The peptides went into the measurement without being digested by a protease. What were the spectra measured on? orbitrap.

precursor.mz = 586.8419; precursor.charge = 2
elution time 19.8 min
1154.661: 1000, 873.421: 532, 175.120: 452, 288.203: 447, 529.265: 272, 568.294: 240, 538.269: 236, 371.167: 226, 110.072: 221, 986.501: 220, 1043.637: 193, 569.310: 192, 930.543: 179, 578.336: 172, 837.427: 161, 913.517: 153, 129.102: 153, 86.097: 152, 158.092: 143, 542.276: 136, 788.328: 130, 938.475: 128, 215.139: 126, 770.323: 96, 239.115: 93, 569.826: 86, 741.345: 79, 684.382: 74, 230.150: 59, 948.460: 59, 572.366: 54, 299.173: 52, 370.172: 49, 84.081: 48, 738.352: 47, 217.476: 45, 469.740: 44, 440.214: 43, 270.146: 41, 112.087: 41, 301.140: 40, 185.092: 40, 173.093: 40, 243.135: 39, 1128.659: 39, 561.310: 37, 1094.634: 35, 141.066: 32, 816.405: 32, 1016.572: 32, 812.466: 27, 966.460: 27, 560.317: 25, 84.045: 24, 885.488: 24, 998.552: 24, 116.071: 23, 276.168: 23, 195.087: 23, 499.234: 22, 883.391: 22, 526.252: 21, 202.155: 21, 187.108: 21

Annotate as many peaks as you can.
y1 (175.120); y2 (288.203); y4 (572.366); y7 (930.543); y8 (1043.637); b2 (243.135); b7 (885.488); b8 (998.552); y1-NH3 (158.092); y5-NH3 (684.382); y6-NH3 (812.466); y7-NH3 (913.517); a2 (215.139); prec-NH3^2 (578.336); imm. E-H2O (84.045); imm. K-NH3 (84.081); imm. L/I (86.097); imm. R-NH3 (112.087)

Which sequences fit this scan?
EITKEQRLR
Posterior probability: 0.90
Lower-ranked matches: n/a

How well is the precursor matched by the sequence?
The calculated m/z equals 586.8409; accordingly, the error equals +1.6 ppm.

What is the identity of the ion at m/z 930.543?
Identity of m/z 930.543: y7 - the last 7 residues (TKEQRLR), charge 1+.

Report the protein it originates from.
DISP complex protein LRCH3 (LRCH3, Q96II8), residues 341 to 349.